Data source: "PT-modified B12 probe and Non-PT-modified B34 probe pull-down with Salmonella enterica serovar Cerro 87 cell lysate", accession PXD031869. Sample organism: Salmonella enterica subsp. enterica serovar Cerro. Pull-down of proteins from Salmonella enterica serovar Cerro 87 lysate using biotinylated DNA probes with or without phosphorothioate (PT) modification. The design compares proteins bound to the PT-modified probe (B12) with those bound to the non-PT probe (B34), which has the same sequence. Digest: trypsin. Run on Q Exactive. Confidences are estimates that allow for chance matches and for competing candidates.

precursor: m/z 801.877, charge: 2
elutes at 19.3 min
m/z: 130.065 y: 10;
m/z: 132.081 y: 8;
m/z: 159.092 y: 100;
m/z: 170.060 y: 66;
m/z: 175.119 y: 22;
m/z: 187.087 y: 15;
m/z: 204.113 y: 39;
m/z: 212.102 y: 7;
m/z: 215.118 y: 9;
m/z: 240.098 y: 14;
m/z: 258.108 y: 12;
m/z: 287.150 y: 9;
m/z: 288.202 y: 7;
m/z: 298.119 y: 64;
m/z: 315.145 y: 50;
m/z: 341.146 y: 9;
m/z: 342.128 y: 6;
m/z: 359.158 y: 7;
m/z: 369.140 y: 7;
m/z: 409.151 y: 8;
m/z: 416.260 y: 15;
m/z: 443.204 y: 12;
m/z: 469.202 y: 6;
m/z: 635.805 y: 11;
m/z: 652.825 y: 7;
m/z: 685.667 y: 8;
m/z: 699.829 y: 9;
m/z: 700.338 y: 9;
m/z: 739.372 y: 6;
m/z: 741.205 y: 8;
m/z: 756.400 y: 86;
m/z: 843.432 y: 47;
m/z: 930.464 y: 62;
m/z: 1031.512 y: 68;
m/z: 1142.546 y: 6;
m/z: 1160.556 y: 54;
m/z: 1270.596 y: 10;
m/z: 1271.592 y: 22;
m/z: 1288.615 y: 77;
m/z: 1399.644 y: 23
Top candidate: WQQETSSPNEQIR (prob. 99%)
Mods: none; Molecular formula: C67H103N21O25; Theoretical neutral mass: 1601.7434 Da; Bond coverage: 9 of 12; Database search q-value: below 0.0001; Measured neutral mass: 1601.739 Da; Residues whose order the peaks leave open: W1-Q2, P8-E10
What each peak is:
immonium W: 159.092
y1: 175.119
int PN: 212.102
int QE-H2O: 240.098
int QE: 258.108
a2: 287.150
y2: 288.202
b2-NH3: 298.119
b2: 315.145
int PNE: 341.146
int QET: 359.158
y3: 416.260
b3: 443.204
int PNEQ: 469.202
y11-H2O^2: 635.805
y12-H2O^2: 699.829
y6-NH3: 739.372
y6: 756.400
y7: 843.432
y8: 930.464
y9: 1031.512
y10-H2O: 1142.546
y10: 1160.556
y11-H2O: 1270.596
y11-NH3: 1271.592
y11: 1288.615
y12-NH3: 1399.644